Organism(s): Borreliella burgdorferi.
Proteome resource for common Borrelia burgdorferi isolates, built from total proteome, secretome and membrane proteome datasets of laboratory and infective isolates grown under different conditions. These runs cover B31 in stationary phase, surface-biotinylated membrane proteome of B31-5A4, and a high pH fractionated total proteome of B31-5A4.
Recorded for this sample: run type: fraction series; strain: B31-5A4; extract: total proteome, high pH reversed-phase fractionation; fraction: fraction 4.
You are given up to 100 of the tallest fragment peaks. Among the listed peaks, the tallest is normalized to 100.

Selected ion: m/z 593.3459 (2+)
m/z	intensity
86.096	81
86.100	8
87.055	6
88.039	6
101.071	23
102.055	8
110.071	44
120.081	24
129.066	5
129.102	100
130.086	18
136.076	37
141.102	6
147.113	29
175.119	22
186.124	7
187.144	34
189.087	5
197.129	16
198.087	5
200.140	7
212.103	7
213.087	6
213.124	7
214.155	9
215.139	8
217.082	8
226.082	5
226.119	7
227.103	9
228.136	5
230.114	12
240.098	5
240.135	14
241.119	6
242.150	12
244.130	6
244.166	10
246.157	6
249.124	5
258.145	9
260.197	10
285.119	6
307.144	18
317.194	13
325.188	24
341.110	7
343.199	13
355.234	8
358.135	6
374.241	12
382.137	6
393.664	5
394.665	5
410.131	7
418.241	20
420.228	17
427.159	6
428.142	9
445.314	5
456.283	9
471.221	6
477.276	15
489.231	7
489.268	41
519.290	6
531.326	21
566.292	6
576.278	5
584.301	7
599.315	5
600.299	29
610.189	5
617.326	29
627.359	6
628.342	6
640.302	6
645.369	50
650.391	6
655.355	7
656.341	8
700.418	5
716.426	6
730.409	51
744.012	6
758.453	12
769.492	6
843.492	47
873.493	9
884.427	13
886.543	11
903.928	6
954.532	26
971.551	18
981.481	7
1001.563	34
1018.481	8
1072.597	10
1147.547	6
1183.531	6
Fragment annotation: {"147.113": "y1", "260.197": "y2", "374.241": "y3", "489.268": "y4", "617.326": "y5", "730.409": "y6", "843.492": "y7", "971.551": "y8", "1072.597": "y9", "215.139": "b2", "343.199": "b3", "456.283": "b4", "129.102": "y1-H2O", "130.086": "y1-NH3", "600.299": "y5-NH3", "954.532": "y8-NH3", "197.129": "b2-H2O", "325.188": "b3-H2O", "187.144": "a2", "355.234": "internal QLL", "358.135": "internal QN[Deamidated]N", "471.221": "internal LQN[Deamidated]N", "86.096": "imm. L/I", "87.055": "imm. N", "101.071": "imm. Q"}
Best hit: LTQLLQN[Deamidated]NLK (prob. 0.95)
Cleavages seen: 9 of 9; Precursor neutral mass: 1184.677 Da